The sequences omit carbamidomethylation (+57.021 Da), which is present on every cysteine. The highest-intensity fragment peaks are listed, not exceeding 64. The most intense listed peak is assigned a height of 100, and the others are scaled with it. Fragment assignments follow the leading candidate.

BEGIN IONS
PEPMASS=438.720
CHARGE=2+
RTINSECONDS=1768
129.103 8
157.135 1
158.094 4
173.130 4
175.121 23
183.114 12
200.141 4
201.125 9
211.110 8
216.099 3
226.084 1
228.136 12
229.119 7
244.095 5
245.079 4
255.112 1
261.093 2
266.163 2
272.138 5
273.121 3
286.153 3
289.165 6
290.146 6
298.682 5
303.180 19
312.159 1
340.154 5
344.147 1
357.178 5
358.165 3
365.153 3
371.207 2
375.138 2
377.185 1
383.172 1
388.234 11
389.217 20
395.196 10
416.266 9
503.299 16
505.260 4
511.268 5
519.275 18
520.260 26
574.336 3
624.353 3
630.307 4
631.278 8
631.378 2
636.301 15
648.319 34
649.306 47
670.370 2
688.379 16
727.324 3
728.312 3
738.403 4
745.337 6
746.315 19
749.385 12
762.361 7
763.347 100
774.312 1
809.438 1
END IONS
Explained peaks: 158.094 y1-NH3, 175.121 y1, 201.125 a2, 211.110 b2-H2O, 229.119 b2, 245.079 N(+0.98)E internal, 261.093 EM internal, 272.138 y2-NH3, 289.165 y2, 340.154 b3-H2O, 358.165 b3, 371.207 y3-NH3, 388.234 y3, 519.275 y4, 630.307 y5-H2O, 648.319 y5, 745.337 y6-H2O, 746.315 y6-NH3, 763.347 y6
Peptide candidates:
#1 IN(+0.98)EMVNR [tentative, 60%]
#2 INEMVN(+0.98)R [tentative, 40%]
These differ only in where the modification sits.

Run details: Taxon: Homo sapiens. The proteins underwent trypsin digestion. Fragmentation mode: HCD.